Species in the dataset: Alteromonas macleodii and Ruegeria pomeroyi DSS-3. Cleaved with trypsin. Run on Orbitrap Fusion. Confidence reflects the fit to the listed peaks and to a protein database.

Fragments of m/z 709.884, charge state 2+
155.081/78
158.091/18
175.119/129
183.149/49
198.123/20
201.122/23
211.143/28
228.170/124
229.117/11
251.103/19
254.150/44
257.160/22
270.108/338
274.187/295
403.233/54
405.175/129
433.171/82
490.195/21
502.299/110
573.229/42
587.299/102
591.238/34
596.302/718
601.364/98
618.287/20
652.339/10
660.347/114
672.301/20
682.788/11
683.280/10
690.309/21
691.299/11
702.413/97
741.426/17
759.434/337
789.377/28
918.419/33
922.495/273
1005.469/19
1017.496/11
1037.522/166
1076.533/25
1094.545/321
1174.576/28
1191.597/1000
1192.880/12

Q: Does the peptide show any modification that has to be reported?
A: None to report.

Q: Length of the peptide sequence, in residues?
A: 13 residues in total.

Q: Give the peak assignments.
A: 175.119 (y(1)), 274.187 (y(2)), 403.233 (y(3)), 502.299 (y(4)), 601.364 (y(5)), 702.413 (y(6)), 759.434 (y(7)), 922.495 (y(8)), 1037.522 (y(9)), 1094.545 (y(10)), 1191.597 (y(11)), 596.302 (y(11)++), 228.170 (b(2)), 158.091 (y(1)-NH3), 257.160 (y(2)-NH3), 741.426 (y(7)-H2O), 1076.533 (y(10)-H2O), 1174.576 (y(11)-NH3), 587.299 (y(11)-H2O++), 211.143 (b(2)-NH3), 155.081 (PG internal), 201.122 (TV internal), 229.117 (VE internal), 270.108 (PGD internal), 433.171 (PGDY internal), 490.195 (PGDYG internal), 591.238 (PGDYGT internal)

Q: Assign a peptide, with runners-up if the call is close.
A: VKPGDYGTVVEVR
Posterior probability: 0.99

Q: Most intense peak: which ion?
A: m/z 1191.597 is due to y(11), that is, the last 11 residues (PGDYGTVVEVR), charge 1+.

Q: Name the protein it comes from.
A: DNA-directed RNA polymerase subunit beta (rpoB, Q5LMQ5, Ruegeria pomeroyi), residues 939 to 951.

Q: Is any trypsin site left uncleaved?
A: Zero missed sites.